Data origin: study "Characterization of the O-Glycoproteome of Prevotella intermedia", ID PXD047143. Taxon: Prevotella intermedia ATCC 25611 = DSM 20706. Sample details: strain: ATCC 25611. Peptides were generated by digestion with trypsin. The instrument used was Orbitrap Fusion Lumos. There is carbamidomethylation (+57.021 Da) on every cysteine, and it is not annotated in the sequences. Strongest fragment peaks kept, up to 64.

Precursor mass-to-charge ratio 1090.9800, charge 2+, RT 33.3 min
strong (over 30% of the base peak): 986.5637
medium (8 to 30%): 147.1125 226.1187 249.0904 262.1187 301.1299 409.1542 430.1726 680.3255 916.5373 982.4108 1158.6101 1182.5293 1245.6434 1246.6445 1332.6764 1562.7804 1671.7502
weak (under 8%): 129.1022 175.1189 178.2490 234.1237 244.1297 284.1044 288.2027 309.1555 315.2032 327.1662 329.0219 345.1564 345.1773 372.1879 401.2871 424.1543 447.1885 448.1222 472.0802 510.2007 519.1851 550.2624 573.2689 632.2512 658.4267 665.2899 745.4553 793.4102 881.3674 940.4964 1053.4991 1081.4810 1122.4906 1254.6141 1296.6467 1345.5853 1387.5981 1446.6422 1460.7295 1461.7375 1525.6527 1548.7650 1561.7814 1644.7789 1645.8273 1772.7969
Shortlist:
* NFM(+15.99)TPQTYTVTSEDGQW(+31.99)K [85%]
Modifications: oxidation on M3 and dioxidation on W17; Elemental formula: C94H137N23O35S; Calculated mass: 2179.9368 Da; Intensity explained: 28%; Cleavages seen: 12 of 17; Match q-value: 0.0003; Observed mass: 2179.945 Da; Residues the ladder does not order: N1-F2, P5-Q6, S12-E13, G15-W17
Annotated peaks: y1 +K 147.1125 | y4 +GQW(+31.99) 550.2624 | y5 +D 665.2899 | y7 +SE 881.3674 | y8 +T 982.4108 | y9 +V 1081.4810 | y10 +T 1182.5293 | y11 +Y 1345.5853 | y12 +T 1446.6422 | y14 +PQ 1671.7502 | y15 +T 1772.7969 | b2 +NF 262.1187 | b3 +M(+15.99) 409.1542 | b4 +T 510.2007 | y1-H2O 129.1022 | b3-CH4SO 345.1564 | a2 234.1237 | int. TPQ-H2O 309.1555 | int. TPQ 327.1662 | int. DGQW(+31.99) 519.1851